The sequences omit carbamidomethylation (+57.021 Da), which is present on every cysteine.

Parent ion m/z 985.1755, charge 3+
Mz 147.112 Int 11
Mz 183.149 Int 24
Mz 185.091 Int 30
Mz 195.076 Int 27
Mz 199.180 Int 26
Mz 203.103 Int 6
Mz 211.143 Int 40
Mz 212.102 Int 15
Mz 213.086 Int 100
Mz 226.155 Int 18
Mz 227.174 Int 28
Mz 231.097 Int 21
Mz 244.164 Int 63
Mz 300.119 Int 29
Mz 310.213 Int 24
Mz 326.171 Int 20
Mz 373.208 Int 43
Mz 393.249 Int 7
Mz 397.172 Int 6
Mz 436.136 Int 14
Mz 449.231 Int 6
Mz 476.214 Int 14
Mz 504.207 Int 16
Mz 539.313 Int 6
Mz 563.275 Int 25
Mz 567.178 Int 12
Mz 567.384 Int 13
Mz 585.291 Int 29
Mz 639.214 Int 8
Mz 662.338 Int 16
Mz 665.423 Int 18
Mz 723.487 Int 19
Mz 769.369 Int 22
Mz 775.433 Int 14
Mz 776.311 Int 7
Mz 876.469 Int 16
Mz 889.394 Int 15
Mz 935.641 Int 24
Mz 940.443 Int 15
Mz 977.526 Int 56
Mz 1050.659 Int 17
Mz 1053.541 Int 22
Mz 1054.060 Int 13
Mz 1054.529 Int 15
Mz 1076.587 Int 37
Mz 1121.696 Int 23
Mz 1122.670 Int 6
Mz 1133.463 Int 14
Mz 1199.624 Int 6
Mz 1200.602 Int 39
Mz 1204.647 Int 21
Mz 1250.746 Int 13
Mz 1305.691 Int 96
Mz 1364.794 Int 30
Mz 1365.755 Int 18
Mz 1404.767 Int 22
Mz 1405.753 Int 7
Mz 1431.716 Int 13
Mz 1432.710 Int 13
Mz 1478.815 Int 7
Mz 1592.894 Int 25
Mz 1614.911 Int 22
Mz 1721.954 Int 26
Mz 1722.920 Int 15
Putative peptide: ETLPDSGFSANIEDINEADLVRPLLPK [confident, 99%]
Molecular formula: C130H209N33O45 | Error: -1.1 ppm | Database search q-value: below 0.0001 | From protein: Protein SON (SON, P18583) | Residues: 1714-1740 | Residues whose order the peaks leave open: E1-T2, P4-D5, S6-F8, S9-I12, D14-I15, L20-V21, P23-L25
Labelled peaks: 213.086 b2-H2O+, 1305.691 y24++, 244.164 y2+, 1364.794 y12+, 300.119 PDS internal, 1721.954 y15+, 1592.894 y14+, 935.641 y8+, 1121.696 y10+, 231.097 b2+, 326.171 b3-H2O+, 723.487 y6+, 226.155 y2-H2O+, 1050.659 y9+, 504.207 PDSGF internal, 1054.060 y19++, 567.384 y5+, 1250.746 y11+, 147.112 y1+, 203.103 a2+, 1199.624 y22++

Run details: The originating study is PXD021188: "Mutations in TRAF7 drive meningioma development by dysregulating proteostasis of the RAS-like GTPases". The sample analysed here came from Homo sapiens. Sample conditions: material: primary meningeal cells; extract: tryptic digest, total proteome. The digesting enzyme was trypsin. The measurements were made on Q Exactive HF.